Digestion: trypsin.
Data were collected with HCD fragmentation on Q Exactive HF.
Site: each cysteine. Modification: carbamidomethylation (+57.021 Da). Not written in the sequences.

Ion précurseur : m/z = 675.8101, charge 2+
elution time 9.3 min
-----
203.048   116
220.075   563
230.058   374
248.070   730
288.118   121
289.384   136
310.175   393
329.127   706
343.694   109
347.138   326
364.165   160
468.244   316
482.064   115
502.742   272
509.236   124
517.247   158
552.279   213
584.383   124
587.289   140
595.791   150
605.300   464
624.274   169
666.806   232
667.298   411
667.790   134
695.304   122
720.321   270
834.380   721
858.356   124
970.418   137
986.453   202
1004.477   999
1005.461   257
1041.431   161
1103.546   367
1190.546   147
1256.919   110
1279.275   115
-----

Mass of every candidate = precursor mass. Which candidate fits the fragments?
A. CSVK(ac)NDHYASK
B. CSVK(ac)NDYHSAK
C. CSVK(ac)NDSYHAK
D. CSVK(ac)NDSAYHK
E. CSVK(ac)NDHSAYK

E
b and y ion matches: 12 for A, 11 for B, 11 for C, 11 for D and 15 for E.

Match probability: 99%
Peak annotations: a2 220.075; b2-H2O 230.058; b2 248.070; y2 310.175; b3-H2O 329.127; b3 347.138; y4 468.244; y8²⁺ 502.742; b4 517.247; y9²⁺ 552.279; y5-H2O 587.289; y10²⁺ 595.791; y5 605.300; precursor-H2O²⁺ 666.806; precursor-NH3²⁺ 667.298; y6 720.321; y7 834.380; b8 970.418; y8-H2O 986.453; y8 1004.477; b9 1041.431; y9 1103.546